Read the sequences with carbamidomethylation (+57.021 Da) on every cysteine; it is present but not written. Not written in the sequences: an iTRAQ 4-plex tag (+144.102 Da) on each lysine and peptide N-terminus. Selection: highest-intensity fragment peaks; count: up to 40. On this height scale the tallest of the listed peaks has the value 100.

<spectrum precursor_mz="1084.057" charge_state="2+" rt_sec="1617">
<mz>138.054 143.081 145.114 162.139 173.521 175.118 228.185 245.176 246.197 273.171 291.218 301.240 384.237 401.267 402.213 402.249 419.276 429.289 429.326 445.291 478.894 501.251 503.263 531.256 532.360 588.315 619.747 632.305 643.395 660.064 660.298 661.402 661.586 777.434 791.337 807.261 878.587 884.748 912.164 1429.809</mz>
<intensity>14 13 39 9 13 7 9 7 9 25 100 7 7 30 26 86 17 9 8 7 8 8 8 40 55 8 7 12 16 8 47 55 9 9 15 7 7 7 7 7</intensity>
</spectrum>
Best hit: QEEEMQAKEDELQK
Estimated probability: 99%
Molecular formula: C82[13C]9H151N22[15N]3O33S; Matched intensity: 70%; Bonds covered: 9 of 13; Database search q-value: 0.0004; Protein match: Myosin-11 (MYH11, P35749); Protein's organism: Homo sapiens; Precursor neutral mass: 2166.099 Da; Stretches of unproven order: Q6-D10
Assigned peaks:
245.176	a1+
273.171	b1+
291.218	y1+
401.267	y2-H2O+
402.213	b2+
402.249	y2-NH3+
419.276	y2+
503.263	a3+
531.256	b3+
532.360	y3+
588.315	int(AKED)
632.305	a4+
643.395	y4-H2O+
660.298	b4+
661.402	y4+
791.337	b5+

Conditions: The sample was prepared from Homo sapiens. Conditions of this sample: material: brain vessel tissue; groups in itraq mix: control and three intracranial aneurysm subgroups (pooled). The enzyme used for digestion was trypsin. Instrument: LTQ Orbitrap, HCD.